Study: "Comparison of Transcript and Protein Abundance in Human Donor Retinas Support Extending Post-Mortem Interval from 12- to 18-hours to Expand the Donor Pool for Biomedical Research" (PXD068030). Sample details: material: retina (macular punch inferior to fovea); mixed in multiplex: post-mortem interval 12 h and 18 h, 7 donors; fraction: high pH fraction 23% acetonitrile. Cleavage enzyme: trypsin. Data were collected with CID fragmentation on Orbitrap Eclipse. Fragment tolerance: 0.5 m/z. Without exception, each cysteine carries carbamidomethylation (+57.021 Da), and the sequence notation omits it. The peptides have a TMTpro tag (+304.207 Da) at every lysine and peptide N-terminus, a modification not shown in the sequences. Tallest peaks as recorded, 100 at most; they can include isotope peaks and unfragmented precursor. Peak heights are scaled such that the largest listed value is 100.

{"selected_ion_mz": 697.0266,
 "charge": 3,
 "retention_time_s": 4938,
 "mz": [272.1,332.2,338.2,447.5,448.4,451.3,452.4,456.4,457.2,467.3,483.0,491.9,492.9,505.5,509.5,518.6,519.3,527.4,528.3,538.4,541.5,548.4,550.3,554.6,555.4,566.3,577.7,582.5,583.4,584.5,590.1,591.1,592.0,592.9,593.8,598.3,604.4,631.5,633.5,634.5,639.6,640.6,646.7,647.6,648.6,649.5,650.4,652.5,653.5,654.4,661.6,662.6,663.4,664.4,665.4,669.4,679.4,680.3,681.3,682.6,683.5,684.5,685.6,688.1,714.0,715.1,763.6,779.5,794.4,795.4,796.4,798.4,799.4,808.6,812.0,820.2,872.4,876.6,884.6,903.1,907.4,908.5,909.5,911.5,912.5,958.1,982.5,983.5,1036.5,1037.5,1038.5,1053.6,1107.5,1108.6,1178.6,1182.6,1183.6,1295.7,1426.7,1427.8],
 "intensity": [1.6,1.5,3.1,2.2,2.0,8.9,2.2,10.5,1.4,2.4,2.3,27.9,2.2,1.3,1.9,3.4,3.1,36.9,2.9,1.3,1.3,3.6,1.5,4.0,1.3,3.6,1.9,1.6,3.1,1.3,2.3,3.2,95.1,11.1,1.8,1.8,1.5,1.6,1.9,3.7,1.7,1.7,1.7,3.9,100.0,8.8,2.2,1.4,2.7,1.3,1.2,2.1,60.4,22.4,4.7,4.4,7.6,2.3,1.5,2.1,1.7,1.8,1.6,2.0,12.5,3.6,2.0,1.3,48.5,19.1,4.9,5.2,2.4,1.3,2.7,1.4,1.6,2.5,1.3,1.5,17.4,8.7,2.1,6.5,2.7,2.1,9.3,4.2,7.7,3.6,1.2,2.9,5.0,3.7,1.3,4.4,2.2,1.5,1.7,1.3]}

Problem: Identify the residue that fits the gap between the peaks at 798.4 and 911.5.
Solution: Spacing 113.1 -> leucine or isoleucine (L/I), residue mass 113.1.

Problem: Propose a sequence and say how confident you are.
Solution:
* SYENLAAEIMPVEYR (0.99)

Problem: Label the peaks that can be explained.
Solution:
- y2, 338.2
- y3, 467.3
- y4, 566.3
- y5, 663.4
- y6, 794.4
- y7, 907.4
- y8, 1036.5
- y9, 1107.5
- y10, 1178.6
- y10 2+, 590.1
- b4, 798.4
- b5, 911.5
- b5 2+, 456.4
- b6, 982.5
- b6 2+, 491.9
- b7, 1053.6
- b8, 1182.6
- b8 2+, 592.0
- b9, 1295.7
- b9 2+, 648.6
- b10, 1426.7
- b10 2+, 714.0
- b12 2+, 812.0
- b13 2+, 876.6
- b14 2+, 958.1
- b7 2+ or a2, 527.4
- y5 iso1, 664.4
- y6 iso1, 795.4
- b4 iso1, 799.4
- y7 iso1, 908.5
- b5 iso1, 912.5
- b6 iso1, 983.5
- y8 iso1, 1037.5
- y9 iso1, 1108.6
- b8 iso1, 1183.6
- b10 iso1, 1427.8